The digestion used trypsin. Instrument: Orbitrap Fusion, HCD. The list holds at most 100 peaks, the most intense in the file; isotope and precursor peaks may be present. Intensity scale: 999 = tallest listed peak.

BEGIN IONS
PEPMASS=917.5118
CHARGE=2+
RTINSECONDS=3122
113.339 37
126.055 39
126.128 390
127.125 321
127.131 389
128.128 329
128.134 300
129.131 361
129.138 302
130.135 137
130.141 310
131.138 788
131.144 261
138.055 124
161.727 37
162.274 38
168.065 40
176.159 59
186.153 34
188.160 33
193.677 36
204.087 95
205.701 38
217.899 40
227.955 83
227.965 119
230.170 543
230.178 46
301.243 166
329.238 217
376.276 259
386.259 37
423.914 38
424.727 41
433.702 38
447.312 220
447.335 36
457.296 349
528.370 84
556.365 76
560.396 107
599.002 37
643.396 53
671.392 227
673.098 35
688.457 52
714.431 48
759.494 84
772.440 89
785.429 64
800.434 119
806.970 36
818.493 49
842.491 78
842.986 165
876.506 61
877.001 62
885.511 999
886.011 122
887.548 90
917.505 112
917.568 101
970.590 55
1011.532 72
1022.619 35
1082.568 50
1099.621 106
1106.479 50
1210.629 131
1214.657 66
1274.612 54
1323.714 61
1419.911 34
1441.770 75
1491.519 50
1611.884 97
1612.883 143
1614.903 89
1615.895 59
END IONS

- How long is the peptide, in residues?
  It contains 12 residues.

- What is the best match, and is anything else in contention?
  [TMT6plex]-VQVDEM[Oxidation]QAQLAK[TMT6plex], 0.99

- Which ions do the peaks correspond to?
  376.276	y1
447.312	y2
560.396	y3
688.457	y4
759.494	y5
887.548	y6
329.238	b1
457.296	b2
556.365	b3
671.392	b4
800.434	b5
1274.612	b9
970.590	y7-CH4SO
1214.657	y9-CH4SO
1011.532	b7-CH4SO
1082.568	b8-CH4SO
1210.629	b9-CH4SO
1323.714	b10-CH4SO
301.243	a1
528.370	a3
643.396	a4
772.440	a5
885.511	prec-CH4SO²⁺
917.505	prec²⁺
230.170	tag ion
126.128	reporter ion
127.125	reporter ion
127.131	reporter ion
128.128	reporter ion
128.134	reporter ion
129.131	reporter ion
129.138	reporter ion
130.135	reporter ion
130.141	reporter ion
131.138	reporter ion
131.144	reporter ion
886.011	prec-CH4SO²⁺ iso1

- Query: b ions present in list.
  b1, b2, b3, b4, b5 and b9.

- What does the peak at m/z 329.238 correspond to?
  The signal at m/z 329.238 is annotated b1: the first residue (V), charge 1+.

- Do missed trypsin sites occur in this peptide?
  None present.

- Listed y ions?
  y1, y2, y3, y4, y5 and y6.